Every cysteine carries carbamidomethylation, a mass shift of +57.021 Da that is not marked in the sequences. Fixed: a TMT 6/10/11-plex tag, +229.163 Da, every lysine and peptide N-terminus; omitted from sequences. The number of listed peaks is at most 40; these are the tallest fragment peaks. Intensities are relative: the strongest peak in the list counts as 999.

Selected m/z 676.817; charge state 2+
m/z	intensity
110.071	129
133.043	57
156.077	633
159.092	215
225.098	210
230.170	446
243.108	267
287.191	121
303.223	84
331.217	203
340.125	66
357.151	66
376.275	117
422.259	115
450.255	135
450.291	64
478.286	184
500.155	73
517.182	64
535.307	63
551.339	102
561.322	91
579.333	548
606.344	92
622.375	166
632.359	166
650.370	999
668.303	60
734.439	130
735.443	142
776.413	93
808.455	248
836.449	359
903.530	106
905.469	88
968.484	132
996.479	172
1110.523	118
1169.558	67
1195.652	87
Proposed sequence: TFTAWCNSH 99%
Modifications: only the fixed ones; Elemental formula: C57[13C]4H86N15[15N]O17S; Cleavages seen: 8 of 8; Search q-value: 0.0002; Neutral mass: 1351.619 Da; Order taken from the database: none
Assigned peaks:
y1: 156.077
y2: 243.108
y3: 357.151
y4: 517.182
b1: 331.217
b2: 478.286
b3: 579.333
b4: 650.370
b5: 836.449
b6: 996.479
b7: 1110.523
y2-H2O: 225.098
y3-NH3: 340.125
y4-NH3: 500.155
b3-H2O: 561.322
b4-H2O: 632.359
a1: 303.223
a2: 450.291
a3: 551.339
a4: 622.375
a5: 808.455
a6: 968.484
parent-NH3++: 668.303
immonium H: 110.071
immonium C(cam): 133.043
immonium W: 159.092
tag ion: 230.170

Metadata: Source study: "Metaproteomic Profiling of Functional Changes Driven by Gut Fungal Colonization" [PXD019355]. Sampled organism(s): Mus musculus. Digestion enzyme: trypsin. Acquired on Orbitrap Fusion Lumos with HCD.